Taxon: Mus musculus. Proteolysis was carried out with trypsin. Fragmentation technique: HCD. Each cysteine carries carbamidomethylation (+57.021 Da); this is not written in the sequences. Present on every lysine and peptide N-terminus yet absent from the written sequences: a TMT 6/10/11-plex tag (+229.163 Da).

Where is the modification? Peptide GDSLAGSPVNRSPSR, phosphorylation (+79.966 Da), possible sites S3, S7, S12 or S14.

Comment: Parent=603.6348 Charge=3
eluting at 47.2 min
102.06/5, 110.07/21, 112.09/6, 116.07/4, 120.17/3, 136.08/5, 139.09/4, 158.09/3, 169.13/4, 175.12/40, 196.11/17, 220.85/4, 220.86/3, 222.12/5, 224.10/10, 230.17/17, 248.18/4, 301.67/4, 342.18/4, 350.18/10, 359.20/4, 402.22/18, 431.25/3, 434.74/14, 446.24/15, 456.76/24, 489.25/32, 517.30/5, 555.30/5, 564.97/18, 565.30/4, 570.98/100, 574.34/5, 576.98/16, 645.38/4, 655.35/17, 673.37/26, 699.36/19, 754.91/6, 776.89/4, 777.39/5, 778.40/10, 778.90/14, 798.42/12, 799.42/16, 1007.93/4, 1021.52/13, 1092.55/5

b(3)+ at 489.25 and b(5)+ at 673.37 can be explained by S7 but not by S3. There is a fit between y(5)++ at 301.67, y(4)+ at 446.24 and y(8)++ at 456.76 and S7, and none between y(5)++ at 301.67, y(4)+ at 446.24 and y(8)++ at 456.76 and S12. Modification at S7 explains y(5)++ at 301.67, y(4)+ at 446.24 and y(8)++ at 456.76; modification at S14 does not. Result: site S7, GDSLAGS[Phospho]PVNRSPSR.

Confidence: 0.99
Interpreted peaks: 570.98 (precursor-H3PO4+++), 175.12 (y(1)+), 489.25 (b(3)+), 673.37 (b(5)+), 456.76 (y(8)++), 699.36 (y(6)-NH3+), 402.22 (b(2)+), 230.17 (tag ion), 799.42 (b(7)-H3PO4+), 446.24 (y(4)+), 798.42 (y(7)-NH3+), 350.18 (y(6)-NH3++), 112.09 (R-NH3 immonium), 555.30 (y(11)-H3PO4++), 342.18 (y(3)-NH3+), 645.38 (a(5)+), 301.67 (y(5)++), 359.20 (y(3)+), 158.09 (y(1)-NH3+)